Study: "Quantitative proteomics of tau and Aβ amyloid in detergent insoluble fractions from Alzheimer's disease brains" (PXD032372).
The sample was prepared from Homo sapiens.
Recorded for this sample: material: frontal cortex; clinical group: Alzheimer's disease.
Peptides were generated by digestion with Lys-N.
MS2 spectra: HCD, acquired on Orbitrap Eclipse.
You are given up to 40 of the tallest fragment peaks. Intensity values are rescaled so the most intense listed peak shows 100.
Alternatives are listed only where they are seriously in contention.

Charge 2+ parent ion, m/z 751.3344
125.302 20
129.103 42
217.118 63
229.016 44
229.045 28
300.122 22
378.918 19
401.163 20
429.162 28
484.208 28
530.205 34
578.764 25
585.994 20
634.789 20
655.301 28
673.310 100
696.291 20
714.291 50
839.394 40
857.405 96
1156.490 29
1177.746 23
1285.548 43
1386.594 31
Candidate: KAEDGATPSPSN[+0.9840]ETP [very likely, 90%]
Modified residues: deamidation on N12
Formula: C61H96N16O28
Calculated monoisotopic mass: 1500.6580 Da
Error: -2.5 ppm
Matched intensity: 68%
Bond coverage: 5 of 14
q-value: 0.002
Source protein: Myristoylated alanine-rich C-kinase substrate (MARCKS, P29966)
Location: 137-151
Neutral mass: 1500.654 Da
Order not shown by the fragments: K1-T7, P8-S9, P10-N12
Peak identities: y2 (217.118), int PSN[+0.9840]E (429.162), b5-17 (484.208), y5-18 (530.205), b12^2 (578.764), b7-18 (655.301), b7 (673.310), y7-18 (714.291), b9-18 (839.394), b9 (857.405), b12 (1156.490), b13 (1285.548), b14 (1386.594)